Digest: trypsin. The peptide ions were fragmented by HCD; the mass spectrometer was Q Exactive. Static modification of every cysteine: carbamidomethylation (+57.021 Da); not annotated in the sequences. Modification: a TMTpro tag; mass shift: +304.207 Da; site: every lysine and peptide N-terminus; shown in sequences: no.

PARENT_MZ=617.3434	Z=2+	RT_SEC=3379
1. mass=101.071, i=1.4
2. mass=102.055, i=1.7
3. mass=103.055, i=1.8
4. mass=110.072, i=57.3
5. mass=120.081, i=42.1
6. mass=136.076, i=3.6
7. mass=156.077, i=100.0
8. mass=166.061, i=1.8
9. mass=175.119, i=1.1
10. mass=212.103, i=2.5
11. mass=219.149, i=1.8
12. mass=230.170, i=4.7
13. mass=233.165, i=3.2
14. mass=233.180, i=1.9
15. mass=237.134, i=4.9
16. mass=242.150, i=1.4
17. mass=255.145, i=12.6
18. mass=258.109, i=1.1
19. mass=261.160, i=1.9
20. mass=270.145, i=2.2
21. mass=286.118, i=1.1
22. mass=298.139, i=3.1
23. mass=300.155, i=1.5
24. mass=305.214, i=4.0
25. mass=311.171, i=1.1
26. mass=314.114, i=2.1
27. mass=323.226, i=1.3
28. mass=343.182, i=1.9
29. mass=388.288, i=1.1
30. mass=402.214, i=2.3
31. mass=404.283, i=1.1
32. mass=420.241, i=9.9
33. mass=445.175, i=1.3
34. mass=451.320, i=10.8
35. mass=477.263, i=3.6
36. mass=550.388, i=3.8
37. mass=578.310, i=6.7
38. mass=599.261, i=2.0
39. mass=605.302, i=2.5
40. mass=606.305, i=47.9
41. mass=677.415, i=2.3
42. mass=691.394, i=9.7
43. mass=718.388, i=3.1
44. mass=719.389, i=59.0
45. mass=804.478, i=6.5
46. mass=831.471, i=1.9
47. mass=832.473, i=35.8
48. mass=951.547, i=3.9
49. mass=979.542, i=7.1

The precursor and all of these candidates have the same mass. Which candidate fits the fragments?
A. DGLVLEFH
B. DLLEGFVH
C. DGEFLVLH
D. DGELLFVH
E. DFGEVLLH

Pick D, DGELLFVH. Matched b and y ions by option: 3 for A, 6 for B, 4 for C, 9 for D and 2 for E.

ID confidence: 0.99
Annotated peaks:
immonium E	102.055
immonium H	110.072
immonium F	120.081
y1	156.077
int LF-CO	233.165
y2-H2O	237.134
y2	255.145
int LF	261.160
int GEL	300.155
intact tag	305.214
y3	402.214
b1	420.241
b2	477.263
a3	578.310
b3	606.305
a4	691.394
b4	719.389
a5	804.478
b5	832.473
a6	951.547
b6	979.542